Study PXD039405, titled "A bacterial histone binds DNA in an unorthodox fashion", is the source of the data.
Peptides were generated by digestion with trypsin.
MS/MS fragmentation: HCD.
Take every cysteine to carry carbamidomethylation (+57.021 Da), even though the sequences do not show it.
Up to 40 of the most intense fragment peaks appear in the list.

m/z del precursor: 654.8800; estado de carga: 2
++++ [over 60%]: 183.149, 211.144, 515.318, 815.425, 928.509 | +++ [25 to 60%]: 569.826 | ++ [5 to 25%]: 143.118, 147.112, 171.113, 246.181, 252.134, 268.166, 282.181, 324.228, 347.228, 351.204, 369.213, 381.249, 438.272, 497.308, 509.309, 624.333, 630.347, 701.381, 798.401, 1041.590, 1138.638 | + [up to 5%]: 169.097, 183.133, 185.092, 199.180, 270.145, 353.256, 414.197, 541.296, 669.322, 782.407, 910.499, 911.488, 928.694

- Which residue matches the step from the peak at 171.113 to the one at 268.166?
  Peak-to-peak difference 97.053; matches proline (P), residue mass 97.053.

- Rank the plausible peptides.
    VAPLLNADPATVK (secure)

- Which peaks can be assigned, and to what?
  515.318,y5+
928.509,y9+
183.149,int(PL-CO)
211.144,int(PL)
815.425,y8+
569.826,y11++
1041.590,y10+
624.333,int(PLLNAD)
701.381,y7+
324.228,int(PLL)
630.347,y6+
1138.638,y11+
268.166,b3+
147.112,y1+
347.228,y3+
143.118,a2+
171.113,b2+
438.272,int(PLLN)
282.181,int(APL)
246.181,y2+
497.308,y5-H2O+
798.401,y8-NH3+
369.213,int(PATV)
252.134,int(PAT-H2O)
509.309,int(PLLNA)
381.249,b4+
270.145,int(PAT)
414.197,int(LNAD)
911.488,y9-NH3+
353.256,a4+
169.097,int(AP)
910.499,y9-H2O+

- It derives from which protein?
  Fused isobutyryl-CoA mutase (icmF, Q6MLZ8, Bdellovibrio bacteriovorus), residues 466 to 478.